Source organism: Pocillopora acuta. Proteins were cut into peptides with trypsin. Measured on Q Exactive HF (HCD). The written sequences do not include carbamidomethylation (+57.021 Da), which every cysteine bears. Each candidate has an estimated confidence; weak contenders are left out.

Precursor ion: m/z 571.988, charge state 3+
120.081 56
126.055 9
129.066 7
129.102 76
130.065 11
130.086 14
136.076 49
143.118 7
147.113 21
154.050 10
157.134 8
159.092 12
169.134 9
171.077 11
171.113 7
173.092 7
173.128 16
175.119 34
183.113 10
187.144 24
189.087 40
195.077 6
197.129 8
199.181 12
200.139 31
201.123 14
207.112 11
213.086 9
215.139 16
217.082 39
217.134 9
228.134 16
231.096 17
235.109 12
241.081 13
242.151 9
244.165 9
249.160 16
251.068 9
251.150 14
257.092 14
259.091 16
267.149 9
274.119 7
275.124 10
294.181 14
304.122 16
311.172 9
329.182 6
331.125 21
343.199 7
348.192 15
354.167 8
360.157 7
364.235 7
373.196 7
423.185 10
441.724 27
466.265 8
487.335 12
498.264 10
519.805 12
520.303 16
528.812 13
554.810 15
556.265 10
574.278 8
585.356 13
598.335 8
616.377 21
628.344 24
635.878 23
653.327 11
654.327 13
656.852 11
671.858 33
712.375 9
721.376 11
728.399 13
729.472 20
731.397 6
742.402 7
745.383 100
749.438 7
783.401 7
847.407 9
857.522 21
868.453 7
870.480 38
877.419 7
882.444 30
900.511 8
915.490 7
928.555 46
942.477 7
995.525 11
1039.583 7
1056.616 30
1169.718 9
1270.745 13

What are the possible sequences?
SENITLQAQIEALKR
Certainty: 0.99

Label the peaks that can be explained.
175.119 is y1 +R; 487.335 is y4 +ALK; 616.377 is y5 +E; 857.522 is y7 +QI; 928.555 is y8 +A; 1056.616 is y9 +Q; 528.812 is y9^2; 585.356 is y10^2 +L; 1270.745 is y11 +T; 635.878 is y11^2; 749.438 is y13^2 +NI; 217.082 is b2 +SE; 331.125 is b3 +N; 200.139 is y3-NH3^2; 1039.583 is y9-NH3; 519.805 is y9-H2O^2; 520.303 is y9-NH3^2; 189.087 is a2; 311.172 is int. NIT-H2O; 329.182 is int. NIT; 343.199 is int. TLQ

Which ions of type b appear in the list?
b2 and b3.

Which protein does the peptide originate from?
Uncharacterized protein (pdam_00014282, A0A3M6V481, Pocillopora damicornis), residues 412 to 426; it is shared, with other genes numbering 1.

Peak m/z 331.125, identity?
The peak at m/z 331.125 belongs to b3, i.e. the first 3 residues (SEN), charge 1+.

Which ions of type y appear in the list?
y1, y4, y5, y7, y8, y9, y10, y11 and y13.